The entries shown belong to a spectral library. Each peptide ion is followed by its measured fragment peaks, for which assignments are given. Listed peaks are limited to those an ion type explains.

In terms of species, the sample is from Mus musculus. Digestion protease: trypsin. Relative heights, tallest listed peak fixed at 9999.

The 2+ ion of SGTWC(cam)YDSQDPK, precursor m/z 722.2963
129.102, 1541 "y1-H2O";
136.076, 618 "Imm-Y";
147.113, 1239 "y1";
159.091, 7616 "Imm-W";
226.155, 1368 "y2-H2O";
244.165, 9999 "y2";
246.108, 1326 "b3";
260.138, 1143 "TW-CO internal";
270.126, 523 "TW-H2O internal";
288.135, 788 "TW internal";
347.117, 1037 "WC(cam) internal";
359.195, 624 "y3";
414.176, 1427 "b4-H2O";
439.128, 969 "C(cam)YD internal";
446.151, 538 "DSQD internal";
574.283, 2083 "y5";
689.309, 2363 "y6";
852.373, 4391 "y7";
1012.403, 5469 "y8";
1198.486, 1111 "y9"
Assignment confidence: 99%